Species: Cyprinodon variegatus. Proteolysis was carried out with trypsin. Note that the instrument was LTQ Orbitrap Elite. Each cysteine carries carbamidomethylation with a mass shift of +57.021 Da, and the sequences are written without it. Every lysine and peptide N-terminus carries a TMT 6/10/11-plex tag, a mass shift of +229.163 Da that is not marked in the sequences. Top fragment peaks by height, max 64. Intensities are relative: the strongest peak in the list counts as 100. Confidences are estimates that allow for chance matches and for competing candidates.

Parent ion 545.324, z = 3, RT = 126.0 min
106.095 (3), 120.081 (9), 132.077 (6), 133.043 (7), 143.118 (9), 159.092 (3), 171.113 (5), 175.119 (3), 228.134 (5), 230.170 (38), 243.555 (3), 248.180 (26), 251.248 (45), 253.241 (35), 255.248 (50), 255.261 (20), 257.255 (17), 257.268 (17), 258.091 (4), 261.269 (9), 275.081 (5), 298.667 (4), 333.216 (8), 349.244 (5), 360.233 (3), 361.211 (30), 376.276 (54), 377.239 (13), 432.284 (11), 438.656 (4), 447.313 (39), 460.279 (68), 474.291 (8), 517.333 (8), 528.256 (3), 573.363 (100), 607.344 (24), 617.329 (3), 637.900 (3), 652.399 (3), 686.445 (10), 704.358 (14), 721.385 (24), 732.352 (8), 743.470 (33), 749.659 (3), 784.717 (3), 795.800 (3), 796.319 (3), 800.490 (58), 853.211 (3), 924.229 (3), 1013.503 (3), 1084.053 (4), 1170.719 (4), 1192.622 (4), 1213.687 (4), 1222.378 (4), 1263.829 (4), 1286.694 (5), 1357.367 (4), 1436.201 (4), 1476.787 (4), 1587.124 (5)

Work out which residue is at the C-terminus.
Lysine [K].

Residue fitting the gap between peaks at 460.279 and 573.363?
The residue mass of leucine or isoleucine (L/I) is 113.084, which matches the gap of 113.084.

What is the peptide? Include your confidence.
MVLIGGINCAK - confident, 99%

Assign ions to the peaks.
- 133.04: immonium C(cam)
- 143.12: int(IG-CO)
- 171.11: int(IG)
- 228.13: int(IN)
- 230.17: cleaved tag
- 275.08: int(NC)
- 333.22: a1
- 361.21: b1
- 376.28: y1
- 432.28: a2
- 447.31: y2
- 460.28: b2
- 573.36: b3
- 607.34: y3
- 686.45: b4
- 704.36: y4-NH3
- 721.39: y4
- 743.47: b5
- 800.49: b6